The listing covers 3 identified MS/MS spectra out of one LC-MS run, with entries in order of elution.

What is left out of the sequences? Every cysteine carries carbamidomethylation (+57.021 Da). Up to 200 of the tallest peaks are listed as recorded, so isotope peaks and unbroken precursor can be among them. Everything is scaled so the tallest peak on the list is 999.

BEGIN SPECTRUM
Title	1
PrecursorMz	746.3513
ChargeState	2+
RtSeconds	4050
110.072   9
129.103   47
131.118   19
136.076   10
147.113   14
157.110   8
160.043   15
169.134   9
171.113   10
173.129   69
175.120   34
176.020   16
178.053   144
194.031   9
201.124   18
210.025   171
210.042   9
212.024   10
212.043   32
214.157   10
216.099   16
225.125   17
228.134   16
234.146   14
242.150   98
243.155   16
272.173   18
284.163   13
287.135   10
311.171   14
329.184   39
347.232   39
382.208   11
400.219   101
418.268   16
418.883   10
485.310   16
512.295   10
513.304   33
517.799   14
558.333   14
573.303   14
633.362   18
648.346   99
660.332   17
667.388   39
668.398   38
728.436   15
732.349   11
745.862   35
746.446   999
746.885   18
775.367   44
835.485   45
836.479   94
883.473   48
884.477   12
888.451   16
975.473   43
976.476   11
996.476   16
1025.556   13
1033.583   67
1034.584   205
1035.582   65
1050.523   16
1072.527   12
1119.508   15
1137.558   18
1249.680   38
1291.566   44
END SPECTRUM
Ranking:
  SLGDGSSLDSPAETR, 90%
Observed mass: 1490.688 Da
Peaks accounted for: 157.11 [y1-H2O], 173.13 [a2], 175.12 [y1], 201.12 [b2], 573.30 [y5], 660.33 [y6], 775.37 [y7], 888.45 [y8], 975.47 [y9], 976.48 [y9 isotope], 1119.51 [y11], 1291.57 [y13]
Likely co-fragmented peptide: LQSQPTPAPGQLPR [z=2] - 242.15 [b2], 272.17 [y2], 329.18 [b3], 667.39 [y6], 835.49 [y8], 1033.58 [y10]

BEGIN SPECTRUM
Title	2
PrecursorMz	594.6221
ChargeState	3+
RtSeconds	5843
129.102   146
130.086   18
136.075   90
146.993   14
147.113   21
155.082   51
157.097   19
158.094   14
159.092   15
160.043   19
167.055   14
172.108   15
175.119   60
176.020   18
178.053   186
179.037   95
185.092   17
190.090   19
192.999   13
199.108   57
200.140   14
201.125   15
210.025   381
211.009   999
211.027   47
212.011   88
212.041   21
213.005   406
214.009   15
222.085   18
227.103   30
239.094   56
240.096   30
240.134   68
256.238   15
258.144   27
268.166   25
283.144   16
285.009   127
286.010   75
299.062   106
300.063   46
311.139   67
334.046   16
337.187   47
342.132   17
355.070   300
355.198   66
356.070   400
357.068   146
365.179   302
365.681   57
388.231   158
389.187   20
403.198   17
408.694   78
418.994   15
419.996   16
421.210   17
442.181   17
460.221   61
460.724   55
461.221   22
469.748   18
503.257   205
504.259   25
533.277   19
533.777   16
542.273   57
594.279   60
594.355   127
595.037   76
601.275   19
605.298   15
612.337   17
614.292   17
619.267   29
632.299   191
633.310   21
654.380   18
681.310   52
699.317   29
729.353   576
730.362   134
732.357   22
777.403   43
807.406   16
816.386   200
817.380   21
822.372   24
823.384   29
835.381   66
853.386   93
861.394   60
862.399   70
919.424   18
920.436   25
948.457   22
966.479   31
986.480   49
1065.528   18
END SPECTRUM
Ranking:
  EKYFMPGLSPEDAAAR, 99%
Protein's organism: Arabidopsis thaliana
Observed mass: 1780.844 Da
Peaks accounted for: 136.08 [imm. Y], 158.09 [y1-NH3], 175.12 [y1], 240.13 [b2-H2O], 258.14 [b2], 268.17 [internal-PGL], 342.13 [internal-PED], 355.20 [internal-PGLS], 365.18 [y7++], 365.68 [y7++ isotope], 388.23 [y4], 403.20 [b3-H2O], 408.69 [y8++], 421.21 [b3], 442.18 [internal-YFM], 503.26 [y5], 504.26 [y5 isotope], 533.28 [y11-H2O++], 533.78 [y11-H2O++ isotope], 542.27 [y11++], 614.29 [y6-H2O], 632.30 [y6], 681.31 [b5-H2O], 699.32 [b5], 729.35 [y7], 730.36 [y7 isotope], 816.39 [y8], 835.38 [b7-H2O], 853.39 [b7], 948.46 [b8-H2O], 966.48 [b8], 986.48 [y10], 1065.53 [y11-H2O]

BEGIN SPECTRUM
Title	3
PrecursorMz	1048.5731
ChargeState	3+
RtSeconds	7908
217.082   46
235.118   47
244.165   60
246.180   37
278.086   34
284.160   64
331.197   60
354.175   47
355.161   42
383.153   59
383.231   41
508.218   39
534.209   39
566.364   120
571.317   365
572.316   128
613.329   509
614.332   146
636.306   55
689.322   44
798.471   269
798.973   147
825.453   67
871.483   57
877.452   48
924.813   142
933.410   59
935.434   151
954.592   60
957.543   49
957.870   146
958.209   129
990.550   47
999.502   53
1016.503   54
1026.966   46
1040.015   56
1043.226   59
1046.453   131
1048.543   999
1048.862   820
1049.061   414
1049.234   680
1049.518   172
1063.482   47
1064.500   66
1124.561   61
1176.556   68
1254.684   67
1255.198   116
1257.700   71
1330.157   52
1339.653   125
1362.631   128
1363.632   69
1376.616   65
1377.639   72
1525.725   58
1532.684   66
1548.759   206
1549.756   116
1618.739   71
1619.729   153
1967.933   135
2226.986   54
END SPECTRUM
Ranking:
  GSEPHKAAVIGDTIGDPLKDTSGPSLNILIK, 90%
Observed mass: 3142.697 Da
Peaks accounted for: 354.18 [b7++], 508.22 [b5], 636.31 [b6], 689.32 [b7-H2O], 798.47 [y15++], 798.97 [y15++ isotope], 877.45 [b9], 954.59 [y9], 990.55 [b10], 1254.68 [y25++], 1257.70 [y12], 1548.76 [b16], 1549.76 [b16 isotope]

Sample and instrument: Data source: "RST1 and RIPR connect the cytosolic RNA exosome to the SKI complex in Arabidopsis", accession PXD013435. Sample: Arabidopsis thaliana. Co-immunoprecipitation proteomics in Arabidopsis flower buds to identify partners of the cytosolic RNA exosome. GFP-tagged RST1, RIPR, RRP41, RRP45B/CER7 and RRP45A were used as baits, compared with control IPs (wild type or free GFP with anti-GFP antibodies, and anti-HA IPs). Flower buds lysed in Tris/NaCl/Triton buffer; anti-GFP (or anti-HA control) magnetic microbead IP on MACS columns; on-bead elution, trypsin digestion; nanoLC-MS/MS on EASY-nLC 1000 with Q Exactive Plus. Conditions of this sample: strain: Col-0; material: flower buds. Proteins were digested with trypsin.